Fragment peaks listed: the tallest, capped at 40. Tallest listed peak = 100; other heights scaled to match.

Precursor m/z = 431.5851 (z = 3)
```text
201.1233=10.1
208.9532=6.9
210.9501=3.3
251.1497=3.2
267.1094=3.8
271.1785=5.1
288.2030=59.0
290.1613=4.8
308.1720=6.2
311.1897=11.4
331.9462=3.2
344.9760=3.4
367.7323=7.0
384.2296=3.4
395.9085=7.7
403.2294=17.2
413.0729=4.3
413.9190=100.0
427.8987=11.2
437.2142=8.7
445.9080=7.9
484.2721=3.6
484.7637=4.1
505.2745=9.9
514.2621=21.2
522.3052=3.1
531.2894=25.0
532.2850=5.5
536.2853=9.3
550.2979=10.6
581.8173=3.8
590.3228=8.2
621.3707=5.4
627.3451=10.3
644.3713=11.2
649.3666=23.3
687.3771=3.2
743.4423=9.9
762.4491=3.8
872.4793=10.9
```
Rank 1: LGLHQ[Deamidated]VLQDLR
Estimated confidence: firm, 99%
Mods: deamidation on Q5 | Formula: C57H97N17O17 | Matched intensity: 56% | Measured neutral mass: 1291.733 Da
Fragment ions: 251.1497 is internal LH | 267.1094 is internal HQ[Deamidated] | 271.1785 is y2-NH3 | 288.2030 is y2 | 308.1720 is internal GLH | 403.2294 is y3 | 437.2142 is internal GLHQ[Deamidated] | 505.2745 is y8++ | 514.2621 is y4-NH3 | 522.3052 is a5 | 531.2894 is y4 | 532.2850 is b5-H2O | 550.2979 is b5 | 581.8173 is y10-NH3++ | 590.3228 is y10++ | 621.3707 is a6 | 627.3451 is y5-NH3 | 644.3713 is y5 | 649.3666 is b6 | 743.4423 is y6 | 762.4491 is b7 | 872.4793 is y7

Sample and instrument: The sample material stems from Homo sapiens. Recorded for this sample: run type: fraction series; material: cell lysate tryptic digest; method: 2D SCX-RP UHPLC-MS/MS, long gradients; fraction: SCX 100 mM salt step. Proteins were subjected to digestion with trypsin. Method used for fragmentation: HCD.